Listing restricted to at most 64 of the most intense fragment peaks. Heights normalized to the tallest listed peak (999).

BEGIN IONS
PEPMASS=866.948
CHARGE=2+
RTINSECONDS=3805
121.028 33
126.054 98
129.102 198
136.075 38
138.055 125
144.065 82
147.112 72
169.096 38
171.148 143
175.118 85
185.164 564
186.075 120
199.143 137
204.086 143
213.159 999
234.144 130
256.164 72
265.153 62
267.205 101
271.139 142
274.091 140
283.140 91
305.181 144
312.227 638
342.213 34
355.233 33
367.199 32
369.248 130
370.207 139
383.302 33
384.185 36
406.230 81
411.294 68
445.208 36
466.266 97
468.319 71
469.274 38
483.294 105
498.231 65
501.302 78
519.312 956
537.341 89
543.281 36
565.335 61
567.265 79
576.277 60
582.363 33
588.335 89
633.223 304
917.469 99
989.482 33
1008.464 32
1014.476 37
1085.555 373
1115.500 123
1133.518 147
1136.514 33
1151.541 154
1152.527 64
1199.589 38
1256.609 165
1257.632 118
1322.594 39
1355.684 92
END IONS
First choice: VIVVGNPANTNC(diox)LTASK (leaning)
Observed mass: 1731.881 Da
Assignments:
129.102,y1-H2O
147.112,y1
169.096,PA internal
171.148,VV-CO internal
185.164,a2
199.143,VV internal
213.159,b2
234.144,y2
256.164,VVG internal
271.139,VGN internal
283.140,NPA internal
305.181,y3
312.227,b3
369.248,IVVG internal
370.207,VVGN internal
383.302,a4
384.185,PANT internal
406.230,y4
411.294,b4
468.319,b5
498.231,PANTN internal
501.302,y5-H2O
519.312,y5
565.335,b6-NH3
567.265,y11-H2O++
576.277,y11++
582.363,b6
633.223,PANTNC(diox) internal
1133.518,y11-H2O
1151.541,y11
1322.594,y13

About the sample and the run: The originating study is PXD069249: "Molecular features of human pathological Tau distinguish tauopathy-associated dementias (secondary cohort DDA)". The sample originates from Homo sapiens. Sample conditions: material: brain tissue, Brodmann area 39; extract: sarkosyl-insoluble fraction; clinical group: progressive supranuclear palsy. Digestion enzyme: trypsin. Instrument = Q Exactive HF; fragmentation = HCD.